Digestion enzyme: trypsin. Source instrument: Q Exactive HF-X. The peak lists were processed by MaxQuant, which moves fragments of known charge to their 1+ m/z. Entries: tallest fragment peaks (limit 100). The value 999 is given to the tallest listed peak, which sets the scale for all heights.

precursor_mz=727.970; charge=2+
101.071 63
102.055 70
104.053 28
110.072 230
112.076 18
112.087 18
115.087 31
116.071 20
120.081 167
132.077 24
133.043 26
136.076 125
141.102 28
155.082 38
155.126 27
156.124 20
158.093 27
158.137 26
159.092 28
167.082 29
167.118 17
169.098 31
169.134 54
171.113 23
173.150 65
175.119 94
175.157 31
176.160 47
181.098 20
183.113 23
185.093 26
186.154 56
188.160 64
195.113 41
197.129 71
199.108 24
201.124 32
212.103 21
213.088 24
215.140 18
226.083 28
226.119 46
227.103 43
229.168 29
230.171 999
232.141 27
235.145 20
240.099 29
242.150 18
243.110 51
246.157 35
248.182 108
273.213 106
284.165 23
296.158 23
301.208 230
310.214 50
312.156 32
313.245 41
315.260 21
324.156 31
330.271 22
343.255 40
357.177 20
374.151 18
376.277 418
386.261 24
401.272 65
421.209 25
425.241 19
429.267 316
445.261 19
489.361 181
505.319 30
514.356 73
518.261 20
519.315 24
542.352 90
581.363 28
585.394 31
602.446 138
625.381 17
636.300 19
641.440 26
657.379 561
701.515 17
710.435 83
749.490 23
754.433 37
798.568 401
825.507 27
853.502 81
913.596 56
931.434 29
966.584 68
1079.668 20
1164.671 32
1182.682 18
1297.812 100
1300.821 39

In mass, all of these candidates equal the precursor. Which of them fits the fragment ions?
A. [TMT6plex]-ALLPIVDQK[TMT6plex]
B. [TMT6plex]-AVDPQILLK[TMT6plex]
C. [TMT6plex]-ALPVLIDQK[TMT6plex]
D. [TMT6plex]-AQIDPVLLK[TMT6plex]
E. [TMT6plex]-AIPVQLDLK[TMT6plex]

Option D.

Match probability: 0.99
Annotated peaks: 230.171: intact tag; 657.379: b4; 376.277: y1; 798.568: y5; 429.267: b2; 301.208: b1; 489.361: y2; 602.446: y3; 273.213: a1; 542.352: b3; 853.502: b6; 514.356: a3; 197.129: internal PV; 966.584: b7; 401.272: a2; 101.071: imm Q; 913.596: y6; 169.134: internal PV-CO; 310.214: internal PVL; 754.433: b5; 312.156: internal DPV; 825.507: a6; 185.093: internal DP-CO; 213.088: internal DP; 1079.668: b8; 357.177: internal QID; 425.241: internal IDPV; 242.150: internal QI; 701.515: y4